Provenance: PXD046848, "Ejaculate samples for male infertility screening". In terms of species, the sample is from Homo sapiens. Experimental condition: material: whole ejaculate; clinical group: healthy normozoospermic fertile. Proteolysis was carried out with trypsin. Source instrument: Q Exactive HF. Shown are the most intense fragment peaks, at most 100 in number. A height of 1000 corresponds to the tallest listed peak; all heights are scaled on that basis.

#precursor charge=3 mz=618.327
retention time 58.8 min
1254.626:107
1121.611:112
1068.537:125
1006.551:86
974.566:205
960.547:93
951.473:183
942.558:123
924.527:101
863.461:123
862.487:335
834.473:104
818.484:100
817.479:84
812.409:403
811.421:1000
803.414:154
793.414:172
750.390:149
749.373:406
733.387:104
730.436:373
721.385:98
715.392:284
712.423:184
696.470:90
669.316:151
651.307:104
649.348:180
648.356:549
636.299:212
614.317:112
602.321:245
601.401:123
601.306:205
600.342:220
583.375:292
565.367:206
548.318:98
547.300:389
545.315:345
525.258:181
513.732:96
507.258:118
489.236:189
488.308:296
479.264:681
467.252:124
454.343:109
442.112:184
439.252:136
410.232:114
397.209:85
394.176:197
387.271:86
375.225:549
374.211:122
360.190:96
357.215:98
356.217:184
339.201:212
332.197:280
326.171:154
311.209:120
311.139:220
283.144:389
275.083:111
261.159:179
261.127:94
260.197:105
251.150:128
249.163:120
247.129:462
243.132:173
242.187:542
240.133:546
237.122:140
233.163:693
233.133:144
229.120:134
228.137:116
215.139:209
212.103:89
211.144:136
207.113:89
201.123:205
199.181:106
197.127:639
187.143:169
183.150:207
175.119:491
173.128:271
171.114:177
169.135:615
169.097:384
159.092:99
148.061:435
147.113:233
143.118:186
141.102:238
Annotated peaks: y6 (811.421), a2 (233.163), y5 (648.356), y1 (175.119), y4 (547.300), b2 (261.159), y6-18 (793.414), y9 (1068.537), y11 (1254.626), y3 (387.271), y6-18^2+ (397.209)
Sequence: FLPAAVADSGIYTC[+57.0215]IVR - 99%
Modifications: carbamidomethylation on C14
Monoisotopic mass: 1851.9553 Da
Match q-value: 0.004
From protein: Interleukin-1 receptor-like 1 (IL1RL1, Q01638)
Position in protein: 74-90
Taxon: Homo sapiens